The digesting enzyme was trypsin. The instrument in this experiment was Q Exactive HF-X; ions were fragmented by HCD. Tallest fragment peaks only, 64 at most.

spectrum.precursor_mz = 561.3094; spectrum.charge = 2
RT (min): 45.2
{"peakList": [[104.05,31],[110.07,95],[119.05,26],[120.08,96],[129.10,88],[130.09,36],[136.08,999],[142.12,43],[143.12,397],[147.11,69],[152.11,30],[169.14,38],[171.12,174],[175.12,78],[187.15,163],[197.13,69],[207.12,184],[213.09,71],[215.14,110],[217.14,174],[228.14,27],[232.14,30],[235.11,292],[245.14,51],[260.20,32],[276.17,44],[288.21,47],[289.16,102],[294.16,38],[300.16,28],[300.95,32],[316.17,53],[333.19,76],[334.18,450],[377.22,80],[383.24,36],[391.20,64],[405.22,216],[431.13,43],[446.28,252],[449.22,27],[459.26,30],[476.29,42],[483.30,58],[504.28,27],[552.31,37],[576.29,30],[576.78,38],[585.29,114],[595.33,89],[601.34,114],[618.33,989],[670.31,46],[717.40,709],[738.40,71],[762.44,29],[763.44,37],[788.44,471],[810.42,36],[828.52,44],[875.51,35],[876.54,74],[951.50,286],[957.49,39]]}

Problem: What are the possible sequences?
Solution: GIYAVGDITGR
Probability correct: 0.99

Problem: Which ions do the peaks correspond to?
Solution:
136.08 immonium Y
618.33 y6
717.40 y7
788.44 y8
334.18 b3
143.12 a2
235.11 internal YA
951.50 y9
446.28 y4
405.22 b4
207.12 internal YA-CO
171.12 b2
187.15 internal IT-CO
215.14 internal IT
377.22 a4
175.12 y1
333.19 y3
197.13 internal IT-H2O
391.20 internal YAVG
316.17 b3-H2O
476.29 a5
552.31 prec-H2O^2
232.14 y2
228.14 internal AVG
504.28 b5

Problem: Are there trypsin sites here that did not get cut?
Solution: Missed sites: 0.

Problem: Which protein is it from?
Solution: Glutathione reductase (CKN69_06045, A0A7Z8G5L4, Carnobacterium divergens), residues 297 to 307; it is shared, with other genes numbering 1.

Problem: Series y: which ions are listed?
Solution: y1, y2, y3, y4, y6, y7, y8 and y9.

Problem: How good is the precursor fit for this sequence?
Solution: Against the calculated m/z of 561.3011, the error is +14.8 ppm.